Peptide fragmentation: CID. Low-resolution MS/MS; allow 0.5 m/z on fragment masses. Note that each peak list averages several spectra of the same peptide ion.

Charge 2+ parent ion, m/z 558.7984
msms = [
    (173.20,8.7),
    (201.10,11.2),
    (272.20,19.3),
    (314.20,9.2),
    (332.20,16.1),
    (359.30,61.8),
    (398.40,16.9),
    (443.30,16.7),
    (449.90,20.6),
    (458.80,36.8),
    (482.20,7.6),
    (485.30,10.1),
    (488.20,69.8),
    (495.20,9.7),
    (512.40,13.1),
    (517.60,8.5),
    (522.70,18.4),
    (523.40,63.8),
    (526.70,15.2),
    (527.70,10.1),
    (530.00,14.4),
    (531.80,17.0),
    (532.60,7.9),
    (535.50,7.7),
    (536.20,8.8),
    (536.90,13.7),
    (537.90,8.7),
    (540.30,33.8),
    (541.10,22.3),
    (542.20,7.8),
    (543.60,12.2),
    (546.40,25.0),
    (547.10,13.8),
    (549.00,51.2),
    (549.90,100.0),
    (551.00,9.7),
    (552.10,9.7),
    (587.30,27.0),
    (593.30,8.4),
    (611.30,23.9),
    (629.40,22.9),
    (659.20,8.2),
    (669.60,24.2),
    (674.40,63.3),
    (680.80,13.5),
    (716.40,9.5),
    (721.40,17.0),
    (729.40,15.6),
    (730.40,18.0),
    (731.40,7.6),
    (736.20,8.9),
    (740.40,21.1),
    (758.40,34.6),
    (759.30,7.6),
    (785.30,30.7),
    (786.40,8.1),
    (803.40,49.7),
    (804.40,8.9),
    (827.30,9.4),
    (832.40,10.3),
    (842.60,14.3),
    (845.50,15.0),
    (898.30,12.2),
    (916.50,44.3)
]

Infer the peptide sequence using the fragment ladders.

At charge 2+, a precursor m/z of 558.7984 gives a neutral mass of 1115.582 Da.

y ladder, starting at 19.018 for water plus a proton, read from the C-terminus:
y2 272.20: +253.18 = a gap consistent with P + R
y3 359.30: +87.10 = S
y4 488.20: +128.90 = E
y5 587.30: +99.10 = V
y6 674.40: +87.10 = S
y7 803.40: +129.00 = E
y8 916.50: +113.10 = L/I
What remains between the final y ion and the whole peptide (MH+)? 200.09 = a gap consistent with A + E, or C + P, or L/I + S, or T + V

b ions read from the N-terminal end; the starting point is a proton (1.007):
b2 201.10: +200.09 = a gap consistent with A + E, or C + P, or L/I + S, or T + V
b3 314.20: +113.10 = L/I
b4 443.30: +129.10 = E
b 629.40: +186.10 = a gap consistent with W, or A + D, or E + G, or S + V
b 758.40: +129.00 = E
b 845.50: +87.10 = S
From the final b ion to the whole peptide (MH+ minus water): 253.08 = a gap consistent with P + R

Reading, N- to C-terminus: [200.09]LESVES[253.18] (unresolved stretches are given as masses). Read L as L or I.

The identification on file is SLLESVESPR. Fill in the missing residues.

200.09 Da is SL, whose residues add up to 200.116.
253.18 Da is PR, whose residues add up to 253.154.
Peptide mass: 1115.582 Da (calculated).

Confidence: 0.99
Fragment ions: 549.90 -> parent-H2O^2+ | 488.20 -> y4 | 674.40 -> y6 | 359.30 -> y3 | 803.40 -> y7 | 916.50 -> y8 | 458.80 -> y8^2+ | 758.40 -> b7 | 587.30 -> y5 | 611.30 -> b6-H2O | 629.40 -> b6 | 740.40 -> b7-H2O | 272.20 -> y2 | 443.30 -> b4 | 845.50 -> b8 | 201.10 -> b2 | 314.20 -> b3 | 804.40 -> y7 M+1 | 173.20 -> a2 | 759.30 -> b7 M+1